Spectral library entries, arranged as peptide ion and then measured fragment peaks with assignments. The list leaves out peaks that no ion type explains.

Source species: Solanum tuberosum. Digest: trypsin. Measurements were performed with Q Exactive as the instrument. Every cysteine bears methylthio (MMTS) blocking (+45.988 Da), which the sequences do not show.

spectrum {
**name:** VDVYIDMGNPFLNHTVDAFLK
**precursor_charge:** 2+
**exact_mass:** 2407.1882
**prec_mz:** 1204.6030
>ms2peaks
110.072 | 148 [H immonium]
120.082 | 189 [F immonium]
129.101 | 239 [y_1-H2O+]
136.077 | 436 [Y immonium]
147.113 | 261 [y_1+]
215.106 | 384 [b_2+]
245.129 | 79 [internal PF]
260.197 | 228 [y_2+]
277.153 | 119 [internal YI]
314.172 | 999 [b_3+]
378.166 | 277 [internal DVY]
392.182 | 259 [internal YID]
407.261 | 129 [y_3+]
478.308 | 192 [y_4+]
491.251 | 242 [internal DVYI]
590.319 | 87 [b_5+]
593.332 | 126 [y_5+]
705.341 | 113 [b_6+]
793.446 | 118 [y_7+]
930.506 | 113 [y_8+]
1044.548 | 124 [y_9+]
1401.754 | 215 [y_12+]
}
Estimated probability: 99%

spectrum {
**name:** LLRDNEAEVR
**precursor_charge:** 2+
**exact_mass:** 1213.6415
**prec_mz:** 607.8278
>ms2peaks
102.056 | 90 [E immonium]
112.087 | 111 [R-NH3 immonium]
157.108 | 69 [y_1-H2O+]
158.092 | 169 [y_1-NH3+]
175.120 | 670 [y_1+]
199.179 | 368 [a_2+]
227.177 | 118 [b_2+]
257.163 | 134 [y_2-NH3+]
274.188 | 999 [y_2+]
383.276 | 63 [b_3+]
474.268 | 161 [y_4+]
498.297 | 110 [b_4+]
599.317 | 108 [p-NH3++]
713.391 | 71 [a_6+]
717.352 | 170 [y_6+]
741.389 | 185 [b_6+]
812.426 | 140 [b_7+]
832.379 | 236 [y_7+]
913.475 | 271 [a_8+]
941.470 | 790 [b_8+]
971.455 | 188 [y_8-NH3+]
1012.545 | 65 [a_9+]
1040.535 | 89 [b_9+]
1084.545 | 84 [y_9-NH3+]
}
Estimated probability: 99%

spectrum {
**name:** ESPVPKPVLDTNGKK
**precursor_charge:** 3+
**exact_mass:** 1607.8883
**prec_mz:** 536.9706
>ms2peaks
102.056 | 81 [a_1+]
129.103 | 999 [y_1-H2O+]
147.113 | 183 [y_1+]
189.088 | 211 [a_2+]
199.074 | 141 [b_2-H2O+]
217.082 | 80 [b_2+]
296.126 | 162 [b_3-H2O+]
310.213 | 66 [internal PVL]
422.274 | 102 [internal PVPK]
547.321 | 127 [y_5+]
662.346 | 180 [y_6+]
775.431 | 176 [y_7+]
953.536 | 81 [y_9-H2O+]
971.552 | 742 [y_9+]
1196.698 | 62 [y_11+]
}
Estimated probability: 99%